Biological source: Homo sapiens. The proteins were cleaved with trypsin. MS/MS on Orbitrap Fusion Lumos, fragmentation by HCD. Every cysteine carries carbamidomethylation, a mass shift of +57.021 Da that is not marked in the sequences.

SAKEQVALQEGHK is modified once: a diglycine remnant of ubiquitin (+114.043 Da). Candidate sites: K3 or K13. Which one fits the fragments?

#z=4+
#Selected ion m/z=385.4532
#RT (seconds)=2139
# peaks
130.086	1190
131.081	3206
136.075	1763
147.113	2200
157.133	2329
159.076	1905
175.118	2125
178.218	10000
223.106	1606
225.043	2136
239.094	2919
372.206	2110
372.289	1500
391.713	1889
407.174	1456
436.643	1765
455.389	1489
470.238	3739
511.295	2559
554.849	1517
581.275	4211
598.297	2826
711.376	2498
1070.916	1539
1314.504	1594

The observation of y4 at 470.238, y5 at 598.297 and y6 at 711.376 is consistent with K3 and inconsistent with K13. Position of the modification: K3. Written out: SAK[GG]EQVALQEGHK.

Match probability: 99%
Explained peaks: 130.09 is y1-NH3 | 131.08 is a2 | 147.11 is y1 | 159.08 is b2 | 391.71 is y7 2+ | 470.24 is y4 | 581.28 is y5-NH3 | 598.30 is y5 | 711.38 is y6